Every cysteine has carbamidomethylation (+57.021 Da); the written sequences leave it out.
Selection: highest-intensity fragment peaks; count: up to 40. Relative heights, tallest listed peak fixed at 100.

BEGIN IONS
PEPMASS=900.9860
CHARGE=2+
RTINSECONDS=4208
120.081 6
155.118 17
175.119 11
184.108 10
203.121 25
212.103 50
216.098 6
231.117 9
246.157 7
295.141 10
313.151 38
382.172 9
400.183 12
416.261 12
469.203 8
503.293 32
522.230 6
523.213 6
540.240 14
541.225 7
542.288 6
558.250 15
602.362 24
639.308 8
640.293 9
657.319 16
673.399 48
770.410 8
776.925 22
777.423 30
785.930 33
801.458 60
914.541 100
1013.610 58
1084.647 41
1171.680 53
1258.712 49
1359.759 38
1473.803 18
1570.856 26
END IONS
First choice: VMPNTSSAVLQAVSGLAR
Match probability: 0.99
Calculated monoisotopic mass: 1799.9564 Da; Explained intensity: 87%; Bond coverage: 15 of 17; Taxon: Dehalobacter restrictus
Annotation:
m/z 175.119: y1
m/z 246.157: y2
m/z 416.261: y4
m/z 503.293: y5
m/z 602.362: y6
m/z 673.399: y7
m/z 801.458: y8
m/z 914.541: y9
m/z 1013.610: y10
m/z 1084.647: y11
m/z 1171.680: y12
m/z 1258.712: y13
m/z 1359.759: y14
m/z 1473.803: y15
m/z 1570.856: y16
m/z 785.930: y16++
m/z 231.117: b2
m/z 776.925: y16-H2O++
m/z 777.423: y16-NH3++
m/z 203.121: a2
m/z 184.108: int PN-CO
m/z 212.103: int PN
m/z 216.098: int NT
m/z 295.141: int PNT-H2O
m/z 313.151: int PNT
m/z 400.183: int PNTS
m/z 558.250: int PNTSSA

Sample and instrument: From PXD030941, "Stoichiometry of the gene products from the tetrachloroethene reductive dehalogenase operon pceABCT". The sample comes from Dehalobacter restrictus. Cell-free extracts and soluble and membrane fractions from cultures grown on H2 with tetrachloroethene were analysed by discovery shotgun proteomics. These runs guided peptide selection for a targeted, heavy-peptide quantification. Protease for the digest: trypsin. MS instrument: Orbitrap Exploris 480 | fragmentation: HCD.